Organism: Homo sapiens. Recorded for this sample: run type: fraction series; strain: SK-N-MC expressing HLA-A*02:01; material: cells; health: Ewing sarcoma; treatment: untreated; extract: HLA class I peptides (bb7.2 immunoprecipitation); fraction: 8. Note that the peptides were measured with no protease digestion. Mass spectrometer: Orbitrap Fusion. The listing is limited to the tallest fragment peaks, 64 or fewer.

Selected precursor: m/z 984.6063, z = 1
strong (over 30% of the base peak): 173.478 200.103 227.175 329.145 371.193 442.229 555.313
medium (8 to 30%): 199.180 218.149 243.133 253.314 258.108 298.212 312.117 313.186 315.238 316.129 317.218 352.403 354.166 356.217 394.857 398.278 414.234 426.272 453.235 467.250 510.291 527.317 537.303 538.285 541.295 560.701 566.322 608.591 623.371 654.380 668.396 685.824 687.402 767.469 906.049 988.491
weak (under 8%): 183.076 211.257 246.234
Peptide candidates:
  ILAQEIVKA | 99%
Modifications: none
Formula: C45H81N11O13
Share of listed intensity explained: 55%
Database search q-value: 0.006
Source protein: SUMO-activating enzyme subunit 1 (SAE1, Q9UBE0)
Position in protein: 309-317
Species: Homo sapiens
Stretches of unproven order: K8-A9
Interpreted peaks: 199.18 -> a2 | 218.15 -> y2 | 227.18 -> b2 | 298.21 -> b3 | 313.19 -> LAQ internal | 317.22 -> y3 | 329.15 -> AQE internal | 371.19 -> QEI internal | 398.28 -> a4 | 426.27 -> b4 | 442.23 -> LAQE internal | 527.32 -> a5 | 537.30 -> b5-H2O | 538.29 -> b5-NH3 | 555.31 -> b5 | 668.40 -> b6 | 687.40 -> y6 | 767.47 -> b7